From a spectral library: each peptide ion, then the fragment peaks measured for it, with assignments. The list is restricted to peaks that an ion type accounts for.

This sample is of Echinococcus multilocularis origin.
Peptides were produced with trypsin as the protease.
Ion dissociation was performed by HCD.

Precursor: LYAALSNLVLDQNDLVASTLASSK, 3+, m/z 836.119
* 185.13 / 53 int AL
* 185.16 / 86 int LV-CO
* 201.12 / 57 int LS
* 202.08 / 108 int SN
* 213.16 / 101 int LV
* 229.12 / 82 int LD
* 230.08 / 54 int ND
* 234.14 / 126 y2
* 244.09 / 146 int DQ
* 249.16 / 360 a2
* 256.17 / 63 int AAL
* 277.15 / 338 b2
* 306.14 / 134 int YAA
* 315.17 / 168 int LSN
* 321.18 / 310 y3
* 327.20 / 63 int NLV
* 343.16 / 78 int NDL
* 348.19 / 226 b3
* 357.18 / 65 int LDQ
* 358.14 / 135 int DQN
* 373.21 / 56 int ASTL
* 374.21 / 80 y4-H2O
* 391.24 / 55 a4
* 392.21 / 252 y4
* 414.24 / 61 int SNLV
* 419.23 / 164 b4
* 428.25 / 64 int LSNL
* 473.16 / 191 int DQND
* 487.29 / 64 y5-H2O
* 504.32 / 53 a5
* 505.30 / 137 y5
* 532.31 / 77 b5
* 606.35 / 122 y6
* 693.38 / 394 y7
* 733.39 / 125 b7
* 746.40 / 70 y8-H2O
* 764.41 / 999 y8
* 829.45 / 78 b8-NH3
* 846.48 / 227 b8
* 863.48 / 594 y9
* 945.54 / 148 b9
* 976.57 / 167 y10
* 1091.59 / 119 y11
* 1205.64 / 80 y12
Confidence: almost certain, 99%

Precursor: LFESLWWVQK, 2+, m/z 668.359
* 101.07 / 66 immonium Q
* 102.06 / 62 immonium E
* 120.08 / 999 immonium F
* 129.10 / 318 y1-H2O
* 130.09 / 103 y1-NH3
* 147.11 / 161 y1
* 159.09 / 194 immonium W
* 173.13 / 103 int SL-CO
* 183.11 / 53 int SL-H2O
* 201.12 / 110 int SL
* 228.13 / 74 int VQ
* 233.17 / 589 a2
* 249.12 / 57 int FE-CO
* 257.16 / 89 y2-H2O
* 258.14 / 134 y2-NH3
* 261.16 / 198 b2
* 275.17 / 112 y2
* 277.12 / 71 int FE
* 312.16 / 41 int ESL-H2O
* 330.17 / 42 int ESL
* 374.24 / 138 y3
* 387.20 / 55 int SLW
* 472.23 / 32 int WWV
* 516.25 / 34 int ESLW
* 560.32 / 151 y4
* 573.28 / 44 int SLWW
* 746.40 / 113 y5
* 859.48 / 33 y6
* 946.52 / 95 y7
* 1075.56 / 92 y8
Confidence: almost certain, 99%

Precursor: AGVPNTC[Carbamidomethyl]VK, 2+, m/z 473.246
* 70.07 / 403 immonium P
* 72.08 / 999 immonium V
* 84.08 / 47 immonium K-NH3
* 101.07 / 27 a2
* 129.07 / 54 b2
* 129.10 / 125 y1-H2O
* 130.09 / 31 y1-NH3
* 133.04 / 20 immonium C(cam)
* 147.11 / 64 y1
* 184.11 / 18 int PN-CO
* 200.14 / 20 a3
* 212.10 / 67 int PN
* 228.13 / 51 b3
* 246.18 / 24 y2
* 262.09 / 13 int TC[Carbamidomethyl]
* 295.14 / 17 int PNT-H2O
* 302.64 / 35 y5-NH3++
* 313.15 / 60 int PNT
* 350.68 / 16 y6-H2O++
* 351.17 / 38 y6-NH3++
* 359.68 / 191 y6++
* 361.16 / 13 int TC[Carbamidomethyl]V
* 376.13 / 12 int NTC[Carbamidomethyl]
* 406.21 / 43 y3
* 507.26 / 103 y4
* 572.25 / 45 int PNTC[Carbamidomethyl]V
* 604.28 / 27 y5-NH3
* 621.30 / 140 y5
* 700.34 / 20 y6-H2O
* 718.35 / 303 y6
Confidence: almost certain, 99%